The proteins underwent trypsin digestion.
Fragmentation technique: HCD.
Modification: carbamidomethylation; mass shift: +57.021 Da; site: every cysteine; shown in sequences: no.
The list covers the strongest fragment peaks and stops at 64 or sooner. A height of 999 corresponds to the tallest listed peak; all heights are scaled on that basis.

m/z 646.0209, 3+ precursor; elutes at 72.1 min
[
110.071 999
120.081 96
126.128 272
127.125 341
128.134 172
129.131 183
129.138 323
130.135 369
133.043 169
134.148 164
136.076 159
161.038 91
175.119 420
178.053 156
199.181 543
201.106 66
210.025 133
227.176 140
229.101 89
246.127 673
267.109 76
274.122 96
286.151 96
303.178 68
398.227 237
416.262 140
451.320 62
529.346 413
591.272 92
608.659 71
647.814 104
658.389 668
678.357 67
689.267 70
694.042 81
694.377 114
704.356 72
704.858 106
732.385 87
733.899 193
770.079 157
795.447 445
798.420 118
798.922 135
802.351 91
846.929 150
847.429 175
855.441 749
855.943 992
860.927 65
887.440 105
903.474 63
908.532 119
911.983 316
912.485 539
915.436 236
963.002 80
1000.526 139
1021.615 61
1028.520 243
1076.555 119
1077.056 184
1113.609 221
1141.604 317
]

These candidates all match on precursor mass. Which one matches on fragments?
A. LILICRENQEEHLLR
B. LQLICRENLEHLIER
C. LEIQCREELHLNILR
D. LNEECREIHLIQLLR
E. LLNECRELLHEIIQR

The answer is E. Matching b and y ions: 4 for A, 2 for B, 2 for C, 7 for D and 18 for E.

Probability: 0.99
Interpreted peaks:
imm. H: 110.071
imm. C(cam): 133.043
y1: 175.119
a2: 199.181
b2: 227.176
internal-HE: 267.109
y2-NH3: 286.151
y2: 303.178
y6++: 398.227
y3: 416.262
y4: 529.346
y5: 658.389
b11++: 704.356
b11++ isotope: 704.858
y11++: 733.899
y6: 795.447
y12++: 798.420
y12++ isotope: 798.922
y13-NH3++: 846.929
y13-NH3++ isotope: 847.429
y13++: 855.441
y13++ isotope: 855.943
a7: 887.440
y14-NH3++: 903.474
y7: 908.532
y14++: 911.983
y14++ isotope: 912.485
b7: 915.436
a8: 1000.526
y8: 1021.615
b8: 1028.520
a9: 1113.609
b9: 1141.604